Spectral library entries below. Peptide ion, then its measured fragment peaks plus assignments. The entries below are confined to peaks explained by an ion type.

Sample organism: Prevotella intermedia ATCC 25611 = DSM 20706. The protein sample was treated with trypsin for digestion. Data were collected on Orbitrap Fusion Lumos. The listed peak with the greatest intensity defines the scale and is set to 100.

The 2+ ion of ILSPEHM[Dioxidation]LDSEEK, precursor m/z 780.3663
102.0544	8	immonium E
110.0707	17	immonium H
129.1018	33	y1-H2O
130.0858	15	y1-NH3
147.1122	27	y1
157.0964	8	internal-SP-CO
185.0916	4	internal-SP
199.1073	9	internal-PE-CO
199.1799	56	a2
201.1231	6	internal-LS
217.0816	3	internal-SE
227.1019	8	internal-PE
227.1750	46	b2
258.1443	30	y2-H2O
267.1085	3	internal-EH
276.1550	25	y2
296.1232	3	internal-SPE-H2O
296.1964	3	b3-H2O
301.0964	6	internal-HM[Dioxidation]
314.1335	4	internal-SPE
314.2066	15	b3
364.1610	3	internal-PEH
387.1880	5	y3-H2O
414.1813	5	internal-HM[Dioxidation]L
492.2292	23	y4
510.7182	32	y8++
527.1891	5	internal-PEHM[Dioxidation]
529.2075	9	internal-HM[Dioxidation]LD
566.2335	10	y9-H2O++
607.2562	12	y5
614.7630	4	y10-H2O++
623.7657	100	y10++
658.2751	13	y11-H2O++
667.2820	66	y11++
714.8144	4	y12-H2O++
720.3426	10	y6
723.8238	11	y12++
755.3015	17	internal-PEHM[Dioxidation]LD
771.3566	7	p-H2O++
883.3708	24	y7
1002.4121	5	y8-H2O
1020.4290	43	y8
1040.5015	5	a9
1068.5022	11	b9
1149.4678	15	y9
1246.5236	46	y10
1284.5780	7	b11
1333.5559	32	y11
1413.6224	5	b12
1446.6390	5	y12
Assignment confidence: 90%